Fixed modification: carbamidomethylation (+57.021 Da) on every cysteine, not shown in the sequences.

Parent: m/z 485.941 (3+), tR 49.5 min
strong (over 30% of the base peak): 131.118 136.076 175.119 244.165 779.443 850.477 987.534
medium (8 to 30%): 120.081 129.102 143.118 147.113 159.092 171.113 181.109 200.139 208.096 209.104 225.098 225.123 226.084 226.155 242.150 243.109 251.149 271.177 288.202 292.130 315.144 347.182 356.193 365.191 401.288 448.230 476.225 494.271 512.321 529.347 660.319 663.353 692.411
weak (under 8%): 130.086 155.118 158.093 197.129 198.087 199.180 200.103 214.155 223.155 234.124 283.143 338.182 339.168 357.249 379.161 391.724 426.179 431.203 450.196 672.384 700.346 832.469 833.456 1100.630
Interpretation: LQNLHASYQIIR (confident)
Mods: none
Elemental formula: C65H106N20O18
Matched intensity: 61%
Backbone bonds with an ion: 10 of 11
Taxon: Treponema denticola
Marked peaks:
175.12,y1
288.20,y2
401.29,y3
529.35,y4
692.41,y5
779.44,y6
850.48,y7
987.53,y8
494.27,y8²⁺
1100.63,y9
242.15,b2
356.19,b3
158.09,y1-NH3
271.18,y2-NH3
512.32,y4-NH3
832.47,y7-H2O
833.46,y7-NH3
663.35,y11-NH3²⁺
225.12,b2-NH3
338.18,b3-H2O
339.17,b3-NH3
214.16,a2
181.11,int(HA-CO)
209.10,int(HA)
223.16,int(LH-CO)
243.11,int(QN)
251.15,int(LH)
292.13,int(YQ)
365.19,int(NLH)
379.16,int(SYQ)
450.20,int(ASYQ)
136.08,imm. Y

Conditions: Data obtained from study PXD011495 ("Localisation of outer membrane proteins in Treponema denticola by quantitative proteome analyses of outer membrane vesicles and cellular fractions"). The biological source of the sample is Treponema denticola ATCC 35405. Protease for the digest: trypsin. Run on Q Exactive.